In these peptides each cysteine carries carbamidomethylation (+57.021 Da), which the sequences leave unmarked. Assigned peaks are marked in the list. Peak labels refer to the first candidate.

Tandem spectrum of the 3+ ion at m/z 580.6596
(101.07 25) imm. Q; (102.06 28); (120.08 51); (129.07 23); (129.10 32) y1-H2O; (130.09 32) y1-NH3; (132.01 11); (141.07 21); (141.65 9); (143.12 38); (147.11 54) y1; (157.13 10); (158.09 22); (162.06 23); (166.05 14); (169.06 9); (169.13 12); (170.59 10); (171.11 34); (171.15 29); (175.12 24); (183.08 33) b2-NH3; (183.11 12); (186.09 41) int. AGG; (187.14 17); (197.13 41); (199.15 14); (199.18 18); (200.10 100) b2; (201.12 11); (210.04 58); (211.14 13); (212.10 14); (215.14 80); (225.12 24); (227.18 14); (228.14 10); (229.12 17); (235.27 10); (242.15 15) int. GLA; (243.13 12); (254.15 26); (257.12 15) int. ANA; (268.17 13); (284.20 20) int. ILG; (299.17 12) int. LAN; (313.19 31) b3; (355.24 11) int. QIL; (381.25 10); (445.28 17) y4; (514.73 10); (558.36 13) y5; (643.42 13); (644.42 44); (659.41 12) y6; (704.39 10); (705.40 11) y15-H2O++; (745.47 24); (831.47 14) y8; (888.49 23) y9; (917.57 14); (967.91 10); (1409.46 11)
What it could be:
#1 AQILGLANAGGDTINAIK 0.90
Modifications: none; Calculated mass: 1738.9577 Da; Share of listed intensity explained: 36%; Backbone bonds with an ion: 8 of 17; Species: Cupriavidus necator; Precursor neutral mass: 1738.957 Da

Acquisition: The analysed material came from Cupriavidus necator H16. Sample details: strain: Re2058/pCB113 (derived from H16); material: promoter pull-down eluate from crude protein extract; medium: mineral salts medium with canola oil and urea; treatment: promoter DNA pull-down. The protease here was trypsin. For these measurements the instrument was Q Exactive HF. The software merged each recognised isotope cluster into one peak at charge 1.